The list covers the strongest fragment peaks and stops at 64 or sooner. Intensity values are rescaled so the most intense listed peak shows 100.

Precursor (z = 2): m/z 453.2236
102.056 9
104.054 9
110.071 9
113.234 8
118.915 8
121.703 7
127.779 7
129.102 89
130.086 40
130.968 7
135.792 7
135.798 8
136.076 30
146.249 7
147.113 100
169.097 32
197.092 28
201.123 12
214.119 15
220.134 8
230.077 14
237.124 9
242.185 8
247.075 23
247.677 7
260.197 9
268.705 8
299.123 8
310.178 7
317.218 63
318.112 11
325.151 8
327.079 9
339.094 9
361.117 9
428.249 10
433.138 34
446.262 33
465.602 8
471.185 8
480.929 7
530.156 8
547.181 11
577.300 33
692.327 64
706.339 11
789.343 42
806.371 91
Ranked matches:
1. VNDMEGIK	99%
Modified residues: none; Monoisotopic mass: 904.4324 Da; Precursor error: +0.3 ppm; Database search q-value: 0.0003; Source protein: Uncharacterized aarF domain-containing protein kinase 5 (Adck5, Q80V03); Residues: 323-330; Protein's organism: Mus musculus; Order not fixed by the main ion series: none
Assignments: 147.113: y1 +K, 260.197: y2 +I, 317.218: y3 +G, 446.262: y4 +E, 577.300: y5 +M, 692.327: y6 +D, 806.371: y7 +N, 214.119: b2 +VN, 129.102: y1-H2O, 130.086: y1-NH3, 242.185: y2-H2O, 428.249: y4-H2O, 789.343: y7-NH3, 197.092: b2-NH3, 230.077: int(ND), 247.075: int(DM), 318.112: int(MEG), 361.117: int(NDM), 433.138: int(DMEG), 102.056: imm(E), 104.054: imm(M)

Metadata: The sample was obtained from Mus musculus. Recorded for this sample: fraction: SAX fraction pH 3. Protease for the digest: trypsin. The method of fragmentation was HCD.